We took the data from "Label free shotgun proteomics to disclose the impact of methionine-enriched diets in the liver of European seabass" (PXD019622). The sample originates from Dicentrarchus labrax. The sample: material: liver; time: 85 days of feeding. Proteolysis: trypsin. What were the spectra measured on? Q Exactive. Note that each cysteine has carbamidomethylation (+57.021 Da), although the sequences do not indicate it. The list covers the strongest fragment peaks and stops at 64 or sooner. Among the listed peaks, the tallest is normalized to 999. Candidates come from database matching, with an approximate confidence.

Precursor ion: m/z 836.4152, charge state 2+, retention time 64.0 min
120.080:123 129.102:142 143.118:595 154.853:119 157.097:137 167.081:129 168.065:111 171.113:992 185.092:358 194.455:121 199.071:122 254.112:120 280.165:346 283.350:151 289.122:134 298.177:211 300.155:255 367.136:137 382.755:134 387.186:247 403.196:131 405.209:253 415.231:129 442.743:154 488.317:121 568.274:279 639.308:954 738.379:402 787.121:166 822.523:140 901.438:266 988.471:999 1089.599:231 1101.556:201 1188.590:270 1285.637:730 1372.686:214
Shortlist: {"VAESPSISYVAYSGNK": 0.99}
PTMs: none; Formula: C74H114N18O26; Calculated monoisotopic mass: 1670.8152 Da; Precursor mass error: +0.4 ppm; Cleavages seen: 11 of 15; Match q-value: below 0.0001; From protein: Aldehyde dehydrogenase 16 family, member A1 (aldh16a1, A0A8C4HNL2); Protein's organism: Dicentrarchus labrax; Precursor neutral mass: 1670.816 Da; Stretches of unproven order: V1-A2, S13-K16
Ions assigned: 405.209 = y4+; 568.274 = y5+; 639.308 = y6+; 738.379 = y7+; 901.438 = y8+; 988.471 = y9+; 1101.556 = y10+; 1188.590 = y11+; 1285.637 = y12+; 1372.686 = y13+; 171.113 = b2+; 300.155 = b3+; 387.186 = b4+; 129.102 = y1-H2O+; 143.118 = a2+; 157.097 = internal SP-CO; 167.081 = internal SP-H2O; 185.092 = internal SP; 280.165 = internal PSI-H2O; 298.177 = internal PSI